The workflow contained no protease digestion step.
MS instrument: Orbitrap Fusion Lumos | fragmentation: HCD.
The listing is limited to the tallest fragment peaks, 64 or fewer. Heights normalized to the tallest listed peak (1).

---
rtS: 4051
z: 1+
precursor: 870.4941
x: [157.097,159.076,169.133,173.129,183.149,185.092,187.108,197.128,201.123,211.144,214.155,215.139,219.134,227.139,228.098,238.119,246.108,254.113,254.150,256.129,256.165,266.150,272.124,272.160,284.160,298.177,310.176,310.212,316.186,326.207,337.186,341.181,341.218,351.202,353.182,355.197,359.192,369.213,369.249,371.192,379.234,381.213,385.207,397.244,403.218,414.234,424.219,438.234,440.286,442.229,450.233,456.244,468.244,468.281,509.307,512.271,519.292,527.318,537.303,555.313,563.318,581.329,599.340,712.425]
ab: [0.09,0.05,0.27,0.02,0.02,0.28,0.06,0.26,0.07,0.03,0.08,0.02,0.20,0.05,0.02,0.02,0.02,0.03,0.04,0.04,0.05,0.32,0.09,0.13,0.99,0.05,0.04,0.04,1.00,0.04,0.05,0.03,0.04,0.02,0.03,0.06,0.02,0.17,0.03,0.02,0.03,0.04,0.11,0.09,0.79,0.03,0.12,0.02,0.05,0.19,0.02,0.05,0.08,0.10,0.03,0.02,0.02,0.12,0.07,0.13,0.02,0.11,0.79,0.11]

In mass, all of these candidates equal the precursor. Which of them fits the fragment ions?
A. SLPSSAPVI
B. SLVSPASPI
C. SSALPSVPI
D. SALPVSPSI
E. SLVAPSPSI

D = SALPVSPSI. Matched b and y ions: 3 for A, 3 for B, 3 for C, 10 for D and 6 for E.

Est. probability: 0.99
Peak identities:
316.186	y3
284.160	internal PVS
599.340	y6
403.218	y4
266.150	internal PVS-H2O
185.092	internal SP
169.133	internal PV-CO
197.128	internal PV
219.134	y2
369.213	b4
272.160	b3
555.313	b6
527.318	a6
712.425	y7
581.329	y6-H2O
385.207	y4-H2O
468.281	b5
157.097	internal SP-CO
272.124	internal SPS
397.244	internal LPVS
468.244	internal PVSPS
537.303	b6-H2O
201.123	y2-H2O
187.108	internal VS
159.076	b2
298.177	y3-H2O
440.286	a5
310.212	internal LPV
341.218	a4
381.213	internal PVSP
211.144	internal LP
254.113	internal SPS-H2O
351.202	b4-H2O
371.192	internal VSPS
183.149	internal LP-CO